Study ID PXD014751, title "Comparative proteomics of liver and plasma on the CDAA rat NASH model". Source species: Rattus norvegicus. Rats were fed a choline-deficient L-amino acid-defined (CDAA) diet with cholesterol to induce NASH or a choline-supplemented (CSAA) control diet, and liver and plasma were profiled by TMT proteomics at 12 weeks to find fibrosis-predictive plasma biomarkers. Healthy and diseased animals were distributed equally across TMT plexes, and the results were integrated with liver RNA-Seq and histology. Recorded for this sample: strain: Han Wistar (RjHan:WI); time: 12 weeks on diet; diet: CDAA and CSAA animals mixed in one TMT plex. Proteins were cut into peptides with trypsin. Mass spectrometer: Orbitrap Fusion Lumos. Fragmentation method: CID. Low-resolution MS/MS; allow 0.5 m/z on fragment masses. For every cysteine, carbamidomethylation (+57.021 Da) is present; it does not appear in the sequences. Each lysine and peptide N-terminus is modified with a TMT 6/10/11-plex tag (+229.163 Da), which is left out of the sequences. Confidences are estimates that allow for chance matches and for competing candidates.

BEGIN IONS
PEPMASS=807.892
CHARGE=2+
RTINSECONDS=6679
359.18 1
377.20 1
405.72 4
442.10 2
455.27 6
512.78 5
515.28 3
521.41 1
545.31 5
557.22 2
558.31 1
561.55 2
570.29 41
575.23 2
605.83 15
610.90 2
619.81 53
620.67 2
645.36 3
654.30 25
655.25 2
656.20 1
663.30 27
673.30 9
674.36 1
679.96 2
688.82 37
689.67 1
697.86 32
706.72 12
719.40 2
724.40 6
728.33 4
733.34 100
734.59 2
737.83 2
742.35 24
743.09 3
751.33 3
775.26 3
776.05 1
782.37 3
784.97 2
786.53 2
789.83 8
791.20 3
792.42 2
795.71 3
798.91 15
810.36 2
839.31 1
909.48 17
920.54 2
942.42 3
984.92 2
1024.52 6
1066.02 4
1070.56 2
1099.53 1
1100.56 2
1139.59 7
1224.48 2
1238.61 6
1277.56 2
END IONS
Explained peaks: 377.20 (y4), 942.42 (y9), 545.31 (b3), 673.30 (b4), 909.48 (b6), 455.27 (b6++), 1024.52 (b7), 512.78 (b7++), 1139.59 (b8), 570.29 (b8++), 663.30 (b10++), 706.72 (b11++), 742.35 (b12++), 654.30 (b10-H2O++), 697.86 (b11-H2O++), 733.34 (b12-H2O++), 645.36 (a4), 782.37 (a5), 619.81 (b9++ or y12-H2O++), 798.91 (p-H2O++), 674.36 (b4 isotope)
Shortlist: {"EGEQHVDDVSSAL": "firm, 99%"}
Monoisotopic mass: 1613.7736 Da
Cleavages seen: 9 of 12
Measured neutral mass: 1613.769 Da
Order not fixed by the main ion series: E1-E3, H5-V6